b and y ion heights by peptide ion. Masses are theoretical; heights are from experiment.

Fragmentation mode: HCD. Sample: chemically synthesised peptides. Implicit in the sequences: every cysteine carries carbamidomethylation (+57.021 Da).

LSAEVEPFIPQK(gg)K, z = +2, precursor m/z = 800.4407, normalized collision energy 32
[
[147.113, 2] y1
[201.123, 6] b2
[272.160, 2] b3
[389.251, 11] y2
[401.203, 13] b4
[486.287, 6] y7 2+
[500.271, 4] b5
[517.309, 2] y3
[614.362, 100] y4
[629.314, 3] b6
[727.446, 8] y5
[873.435, 2] b8
[874.515, 3] y6
[971.567, 58] y7
[1100.610, 14] y8
[1199.678, 6] y9
[1328.721, 2] y10
]

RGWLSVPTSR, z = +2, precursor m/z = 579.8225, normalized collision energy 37
[
[175.119, 100] y1
[214.130, 5] b2
[262.151, 13] y2
[300.666, 3] b5 2+
[363.199, 3] y3
[400.209, 16] b3
[460.251, 40] y4
[513.293, 11] b4
[559.320, 14] y5
[600.325, 35] b5
[646.352, 35] y6
[699.394, 63] b6
[759.436, 19] y7
[897.494, 10] b8
[945.515, 16] y8
[984.526, 11] b9
[1002.537, 42] y9
]

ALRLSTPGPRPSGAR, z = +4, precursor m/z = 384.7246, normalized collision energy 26
[
[175.119, 5] y1
[185.128, 5] b2
[244.135, 1] y5 2+
[271.176, 1] b5 2+
[298.835, 27] y9 3+
[341.230, 5] b3
[370.712, 18] y7 2+
[399.222, 42] y8 2+
[447.749, 100] y9 2+
[451.257, 3] y13 3+
[454.314, 4] b4
[487.262, 4] y5
[488.951, 3] y14 3+
[498.273, 3] y10 2+
[541.346, 9] b5
[642.393, 9] b6
]

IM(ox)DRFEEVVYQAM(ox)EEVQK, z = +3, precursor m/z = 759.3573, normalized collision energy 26
[
[147.113, 23] y1
[275.171, 19] y2
[374.240, 14] y3
[390.184, 6] y6 2+
[404.687, 3] b6 2+
[425.702, 9] y7 2+
[469.208, 41] b7 2+
[489.732, 9] y8 2+
[503.282, 14] y4
[518.742, 77] b8 2+
[568.276, 31] b9 2+
[571.263, 38] y9 2+
[620.798, 8] y10 2+
[632.325, 19] y5
[649.808, 8] b10 2+
[713.837, 5] b11 2+
[749.356, 10] b12 2+
[779.360, 38] y6
[808.366, 4] b6
[850.398, 86] y7
[937.408, 54] b7
[978.456, 51] y8
[1036.477, 91] b8
[1135.545, 100] b9
[1141.519, 63] y9
[1240.588, 10] y10
[1298.609, 18] b10
[1426.667, 8] b11
[1497.704, 4] b12
]

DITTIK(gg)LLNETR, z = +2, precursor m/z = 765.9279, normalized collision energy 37
[
[175.119, 22] y1
[229.118, 38] b2
[276.167, 22] y2
[330.166, 10] b3
[405.209, 6] y3
[431.214, 5] b4
[494.283, 6] y7 2+
[519.252, 34] y4
[544.298, 3] b5
[550.825, 4] y8 2+
[632.336, 47] y5
[745.420, 100] y6
[786.436, 2] b6
[987.558, 99] y7
[1100.642, 35] y8
[1201.690, 28] y9
[1302.738, 18] y10
]

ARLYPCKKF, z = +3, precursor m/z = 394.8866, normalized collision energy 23
[
[166.086, 21] y1
[228.146, 8] b2
[252.650, 3] b4 2+
[294.181, 8] y2
[301.176, 6] b5 2+
[340.183, 65] y5 2+
[341.230, 52] b3
[381.192, 2] b6 2+
[421.715, 3] y6 2+
[422.276, 19] y3
[478.257, 3] y7 2+
[504.293, 100] b4
[509.287, 35] b8 2+
[582.307, 30] y4
[679.360, 54] y5
[761.376, 7] b6
[889.471, 8] b7
]

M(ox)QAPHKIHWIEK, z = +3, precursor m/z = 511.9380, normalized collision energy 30
[
[147.113, 41] y1
[276.101, 36] b2
[276.155, 23] y2
[347.138, 24] b3
[355.176, 3] b6 2+
[356.692, 15] y5 2+
[389.239, 11] y3
[413.235, 13] y6 2+
[477.282, 16] y7 2+
[480.248, 9] b8 2+
[545.811, 52] y8 2+
[573.287, 13] b9 2+
[575.319, 31] y4
[581.250, 3] b5
[594.338, 100] y9 2+
[629.856, 60] y10 2+
[693.886, 7] y11 2+
[694.351, 14] b11 2+
[712.378, 34] y5
[825.462, 26] y6
[953.557, 19] y7
[1090.616, 4] y8
]

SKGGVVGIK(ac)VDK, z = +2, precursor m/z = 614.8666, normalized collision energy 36
[
[147.113, 15] y1
[216.134, 41] b2
[262.140, 28] y2
[273.156, 6] b3
[330.177, 4] b4
[361.208, 19] y3
[429.246, 12] b5
[484.300, 2] b10 2+
[528.314, 8] b6
[531.314, 52] y4
[571.351, 17] y11 2+
[585.336, 4] b7
[644.398, 11] y5
[698.420, 8] b8
[701.419, 59] y6
[800.488, 51] y7
[868.525, 6] b9
[899.556, 10] y8
[956.578, 16] y9
[967.594, 1] b10
[1013.599, 100] y10
[1082.620, 3] b11
]